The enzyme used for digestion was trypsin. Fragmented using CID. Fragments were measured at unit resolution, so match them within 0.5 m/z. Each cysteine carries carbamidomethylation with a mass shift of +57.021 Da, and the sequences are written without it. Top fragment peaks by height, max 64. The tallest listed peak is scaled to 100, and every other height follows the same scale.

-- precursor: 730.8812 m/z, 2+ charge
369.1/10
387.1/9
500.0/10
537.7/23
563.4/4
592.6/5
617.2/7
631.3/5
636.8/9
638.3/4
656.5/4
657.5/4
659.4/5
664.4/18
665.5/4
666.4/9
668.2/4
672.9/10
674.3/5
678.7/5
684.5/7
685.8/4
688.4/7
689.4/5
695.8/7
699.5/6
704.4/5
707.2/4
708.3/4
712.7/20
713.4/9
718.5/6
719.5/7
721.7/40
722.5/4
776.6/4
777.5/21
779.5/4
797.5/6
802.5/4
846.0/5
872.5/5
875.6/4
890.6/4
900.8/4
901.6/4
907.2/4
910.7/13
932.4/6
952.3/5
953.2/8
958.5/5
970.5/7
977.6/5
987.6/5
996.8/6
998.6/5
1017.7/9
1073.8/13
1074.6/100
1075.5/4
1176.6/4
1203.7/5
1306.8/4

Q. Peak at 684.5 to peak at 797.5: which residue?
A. Delta = 113.0; match: leucine or isoleucine (L/I) (residue mass 113.1).

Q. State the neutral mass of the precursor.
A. 1459.748 Da, from (m/z − 1.00728) × 2.

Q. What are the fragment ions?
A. y4 at 563.4 | y5 at 664.4 | y6 at 777.5 | y7 at 890.6 | y8 at 977.6 | y9 at 1074.6 | y9++ at 537.7 | y10 at 1203.7 | b4 at 387.1 | b7 at 684.5 | b8 at 797.5 | b12 at 1306.8 | y7-H2O at 872.5 | y11-H2O++ at 636.8 | b4-H2O at 369.1 | b7-H2O at 666.4 | b8-H2O at 779.5 | a7 at 656.5 | parent-H2O++ at 721.7 | y5 iso1 at 665.5 | y9 iso1 at 1075.5

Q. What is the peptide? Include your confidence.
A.
- LGSEPSIITNMYK(+8) [firm]

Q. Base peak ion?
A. At m/z 1074.6: y9, corresponding to the last 9 residues (PSIITNMYK), charge 1+.

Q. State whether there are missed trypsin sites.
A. No, none.